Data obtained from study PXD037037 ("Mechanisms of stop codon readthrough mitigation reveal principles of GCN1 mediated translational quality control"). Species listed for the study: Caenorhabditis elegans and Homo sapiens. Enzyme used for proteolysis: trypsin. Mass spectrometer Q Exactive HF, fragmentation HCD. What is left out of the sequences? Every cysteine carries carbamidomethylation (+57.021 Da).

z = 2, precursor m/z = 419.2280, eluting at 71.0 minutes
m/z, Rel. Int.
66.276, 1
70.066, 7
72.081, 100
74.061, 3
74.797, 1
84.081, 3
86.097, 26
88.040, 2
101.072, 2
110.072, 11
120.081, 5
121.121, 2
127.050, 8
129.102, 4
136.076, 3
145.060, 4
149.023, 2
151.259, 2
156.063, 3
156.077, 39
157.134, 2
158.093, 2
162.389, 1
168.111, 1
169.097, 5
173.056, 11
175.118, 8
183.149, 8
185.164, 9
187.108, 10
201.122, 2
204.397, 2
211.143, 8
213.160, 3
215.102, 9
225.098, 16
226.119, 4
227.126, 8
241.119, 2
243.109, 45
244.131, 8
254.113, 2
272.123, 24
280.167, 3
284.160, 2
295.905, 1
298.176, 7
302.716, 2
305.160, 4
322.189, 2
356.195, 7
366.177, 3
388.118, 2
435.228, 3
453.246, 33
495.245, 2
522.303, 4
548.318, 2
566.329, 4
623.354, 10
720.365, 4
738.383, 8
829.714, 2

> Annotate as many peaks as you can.
| m/z | ion |
|---|---|
| 175.118 | y1 |
| 322.189 | y2 |
| 522.303 | y4 |
| 623.354 | y5 |
| 738.383 | y6 |
| 215.102 | b2 |
| 158.093 | y1-NH3 |
| 305.160 | y2-NH3 |
| 720.365 | y6-H2O |
| 187.108 | a2 |
| 72.081 | imm. V |
| 74.061 | imm. T |
| 86.097 | imm. L/I |
| 88.040 | imm. D |
| 120.081 | imm. F |

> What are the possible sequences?
VDTSLFR
Confidence: good

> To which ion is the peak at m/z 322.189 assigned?
m/z 322.189 is due to y2, that is, the last 2 residues (FR), charge 1+.

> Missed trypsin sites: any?
It has none.